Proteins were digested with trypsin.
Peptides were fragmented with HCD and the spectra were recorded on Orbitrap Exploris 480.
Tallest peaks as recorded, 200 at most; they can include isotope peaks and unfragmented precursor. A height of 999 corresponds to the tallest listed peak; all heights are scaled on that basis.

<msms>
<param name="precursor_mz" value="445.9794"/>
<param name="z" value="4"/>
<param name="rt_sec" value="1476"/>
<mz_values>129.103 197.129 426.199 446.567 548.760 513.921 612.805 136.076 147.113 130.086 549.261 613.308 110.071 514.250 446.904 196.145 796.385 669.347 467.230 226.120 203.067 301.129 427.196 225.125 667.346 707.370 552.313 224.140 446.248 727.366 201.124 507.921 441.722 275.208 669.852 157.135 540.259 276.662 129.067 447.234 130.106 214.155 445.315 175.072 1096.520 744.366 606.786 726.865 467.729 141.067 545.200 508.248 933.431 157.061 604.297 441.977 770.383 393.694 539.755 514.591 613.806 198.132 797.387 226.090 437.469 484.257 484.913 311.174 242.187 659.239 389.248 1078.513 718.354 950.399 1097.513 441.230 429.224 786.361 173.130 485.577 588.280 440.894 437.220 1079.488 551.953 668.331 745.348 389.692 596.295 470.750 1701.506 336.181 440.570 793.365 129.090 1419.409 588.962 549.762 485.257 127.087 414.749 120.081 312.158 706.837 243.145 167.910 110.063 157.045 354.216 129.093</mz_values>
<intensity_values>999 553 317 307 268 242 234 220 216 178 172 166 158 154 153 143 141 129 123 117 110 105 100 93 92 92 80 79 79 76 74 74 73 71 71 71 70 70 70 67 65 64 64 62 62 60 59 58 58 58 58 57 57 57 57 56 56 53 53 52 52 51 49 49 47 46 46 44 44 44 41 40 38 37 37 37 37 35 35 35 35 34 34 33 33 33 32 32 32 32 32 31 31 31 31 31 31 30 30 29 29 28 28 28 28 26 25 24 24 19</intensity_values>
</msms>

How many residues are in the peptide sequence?
14 amino acid residues.

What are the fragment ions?
y1+ (147.113) | y2+ (275.208) | y3+ (389.248) | y4+ (552.313) | y4++ (276.662) | y5+ (667.346) | y6+ (796.385) | y7+ (933.431) | y7++ (467.230) | y8+ (1096.520) | y8++ (548.760) | y9++ (612.805) | y10++ (669.347) | y11++ (726.865) | y11+++ (484.913) | y12++ (770.383) | y12+++ (513.921) | y1-H2O+ (129.103) | y1-NH3+ (130.086) | y6-H2O++ (389.692) | y8-H2O+ (1078.513) | y8-NH3+ (1079.488) | y8-H2O++ (539.755) | y9-NH3++ (604.297) | y11-NH3++ (718.354) | b2-H2O+ (224.140) | b2-NH3+ (225.125) | b3-H2O+ (311.174) | b3-NH3+ (312.158) | b4-H2O+ (426.199) | b5-NH3+ (540.259) | b8-H2O++ (484.257) | b10-NH3++ (606.786) | b12-NH3++ (745.348) | a2+ (214.155) | prec-NH3++++ (441.722) | internal LS-CO (173.130) | internal SD-CO (175.072) | internal LS (201.124) | internal SD (203.067) | internal LK (242.187) | internal NK (243.145) | internal YH (301.129) | internal KYH (429.224) | internal YHED (545.200) | immonium H (110.071) | immonium Y (136.076) | y1-H2O+ isotope (130.106) | prec-NH3++++ isotope (441.977) | y7++ isotope (467.729) | y8++ isotope (549.261) | y8++ 2nd isotope (549.762) | y9++ isotope (613.308) | y9++ 2nd isotope (613.806) | y10++ isotope (669.852) | y11++ isotope (727.366) | y6+ isotope (797.387)

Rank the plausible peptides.
QLSDLKYHEDYNKK
Match probability: 99%
Lower-ranked matches: -

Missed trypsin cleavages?
The count is 2, after K6 and K13.

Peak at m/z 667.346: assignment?
m/z: 667.346 | Ion: y5+ | Description: the last 5 residues (DYNKK), charge 1+